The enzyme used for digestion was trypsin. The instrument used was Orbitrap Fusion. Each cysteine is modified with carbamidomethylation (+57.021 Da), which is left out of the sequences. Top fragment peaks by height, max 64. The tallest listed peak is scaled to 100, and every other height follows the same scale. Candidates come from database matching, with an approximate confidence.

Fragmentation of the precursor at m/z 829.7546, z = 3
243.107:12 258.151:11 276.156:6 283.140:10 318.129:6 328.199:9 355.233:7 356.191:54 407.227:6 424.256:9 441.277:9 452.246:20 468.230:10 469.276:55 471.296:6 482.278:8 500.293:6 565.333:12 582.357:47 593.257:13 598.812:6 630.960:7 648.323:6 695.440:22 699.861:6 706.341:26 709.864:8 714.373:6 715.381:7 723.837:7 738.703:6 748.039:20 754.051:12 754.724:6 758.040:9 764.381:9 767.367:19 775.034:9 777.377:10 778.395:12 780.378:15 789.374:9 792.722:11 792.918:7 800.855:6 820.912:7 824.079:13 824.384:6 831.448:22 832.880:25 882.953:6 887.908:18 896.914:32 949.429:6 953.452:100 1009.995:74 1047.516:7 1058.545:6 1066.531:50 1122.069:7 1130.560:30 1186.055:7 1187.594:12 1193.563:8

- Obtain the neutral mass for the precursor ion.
  2486.242 Da, calculated as (m/z − 1.00728) × 3.

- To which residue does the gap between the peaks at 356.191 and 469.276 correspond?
  Taking the difference yields 113.085, in agreement with leucine or isoleucine (L/I), residue mass 113.084.

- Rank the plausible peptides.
  LNQLIIQMDGDKAAAQAIMDAEK
Reliability: 0.99

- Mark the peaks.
  243.11 int(NQ), 276.16 y2, 328.20 a3, 355.23 int(QLI), 356.19 b3, 441.28 a4, 452.25 b4-NH3, 469.28 b4, 565.33 b5-NH3, 582.36 b5, 593.26 y5, 695.44 b6, 706.34 y6, 767.37 y15^2, 777.38 y7, 824.08 precursor-NH3^3, 832.88 y16^2, 882.95 b17-NH3^2, 887.91 y17-H2O^2, 896.91 y17^2, 953.45 y18^2, 1010.00 y19^2, 1047.52 y10, 1066.53 y20^2, 1122.07 y21-NH3^2, 1130.56 y21^2, 1187.59 y22^2

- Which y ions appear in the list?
  y2, y5, y6, y7, y10, y15, y16, y17, y18, y19, y20, y21 and y22.

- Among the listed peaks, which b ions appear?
  b3, b4, b5 and b6.

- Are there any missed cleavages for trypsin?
  1 found, after K12.